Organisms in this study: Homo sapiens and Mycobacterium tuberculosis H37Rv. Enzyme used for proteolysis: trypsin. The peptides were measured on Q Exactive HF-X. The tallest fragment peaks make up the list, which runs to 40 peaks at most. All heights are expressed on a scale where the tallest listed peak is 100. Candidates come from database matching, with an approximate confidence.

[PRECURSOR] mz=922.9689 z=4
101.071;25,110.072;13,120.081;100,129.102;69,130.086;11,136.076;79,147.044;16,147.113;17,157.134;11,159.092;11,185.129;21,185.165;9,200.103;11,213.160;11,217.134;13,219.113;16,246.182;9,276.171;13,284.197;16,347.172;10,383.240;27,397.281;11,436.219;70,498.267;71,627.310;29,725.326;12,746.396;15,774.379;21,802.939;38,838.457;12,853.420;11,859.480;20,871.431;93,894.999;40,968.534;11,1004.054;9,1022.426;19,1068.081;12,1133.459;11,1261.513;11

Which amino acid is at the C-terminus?
It is lysine (K).

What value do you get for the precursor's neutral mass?
3687.846 Da, the result of (m/z minus 1.00728) times 4.

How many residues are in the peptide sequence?
It has 31 residues.

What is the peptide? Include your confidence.
#1 FKDLGEENFKALVLIAFAQYLQQC[Trioxidation]PFEDHVK [90%]

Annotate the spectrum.
120.08 → imm F
871.43 → y7
136.08 → imm Y
498.27 → y4
436.22 → y7²⁺
129.10 → y1-H2O
895.00 → b16²⁺
802.94 → b14²⁺
627.31 → y5
383.24 → y3
101.07 → imm Q
774.38 → y6
185.13 → int AL
859.48 → b15²⁺
1022.43 → y8
147.11 → y1
219.11 → int AF
284.20 → int ALV
746.40 → b13²⁺
276.17 → b2
110.07 → imm H
1068.08 → b19²⁺
725.33 → int PFEDHV
853.42 → y7-H2O
968.53 → b17²⁺
1133.46 → y9-NH3
213.16 → int LV
130.09 → y1-NH3
200.10 → int AQ
157.13 → int AL-CO
1261.51 → y10-NH3
397.28 → int ALVL
347.17 → int FAQ
1004.05 → b18²⁺
185.17 → int LV-CO
246.18 → y2

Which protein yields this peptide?
Albumin (ALB, P02768, Homo sapiens), residues 35 to 65.

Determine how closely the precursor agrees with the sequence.
The error is +4.9 ppm relative to the theoretical m/z of 922.9644.

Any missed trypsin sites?
2 missed, following K2 and K10.

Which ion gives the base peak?
The peak at m/z 120.081 is imm F: the immonium ion of phenylalanine.